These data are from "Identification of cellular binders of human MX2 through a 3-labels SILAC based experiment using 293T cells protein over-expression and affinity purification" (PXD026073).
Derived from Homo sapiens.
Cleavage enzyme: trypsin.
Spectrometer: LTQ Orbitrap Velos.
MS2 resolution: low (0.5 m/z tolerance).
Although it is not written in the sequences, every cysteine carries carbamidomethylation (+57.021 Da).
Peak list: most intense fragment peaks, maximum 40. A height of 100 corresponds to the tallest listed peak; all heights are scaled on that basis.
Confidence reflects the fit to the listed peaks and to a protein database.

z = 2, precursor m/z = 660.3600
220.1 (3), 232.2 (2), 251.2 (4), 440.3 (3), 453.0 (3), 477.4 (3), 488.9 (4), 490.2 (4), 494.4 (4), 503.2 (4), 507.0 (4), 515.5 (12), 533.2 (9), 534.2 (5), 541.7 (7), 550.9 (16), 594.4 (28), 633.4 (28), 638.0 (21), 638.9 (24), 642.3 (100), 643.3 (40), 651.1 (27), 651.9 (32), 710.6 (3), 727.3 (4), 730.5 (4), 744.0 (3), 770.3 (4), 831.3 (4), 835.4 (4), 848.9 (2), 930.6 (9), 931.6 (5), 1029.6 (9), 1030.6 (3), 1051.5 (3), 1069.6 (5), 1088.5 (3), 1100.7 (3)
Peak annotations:
y2	220.1
b2	251.2
b4-NH3	477.4
b4	494.4
b9++	515.5
b10++	550.9
b11++	594.4
parent-H2O++	651.1
y7	727.3
b6	730.5
b8	930.6
b8 iso1	931.6
b9	1029.6
b9 iso1	1030.6
y10-H2O	1051.5
y10	1069.6
b10	1100.7
Peptide: LHDKVHTVVASN (99%)
Mods: none
Elemental formula: C57H94N18O18
Theoretical neutral mass: 1318.6993 Da
Precursor mass error: +4.6 ppm
Intensity explained: 31%
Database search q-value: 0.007
From protein: Propionyl-CoA carboxylase alpha chain, mitochondrial (PCCA, P05165)
Residues: 565-576
Specificity: one end was not made by the enzyme
Residues the ladder does not order: L1-H2, D3-K4, T7-V8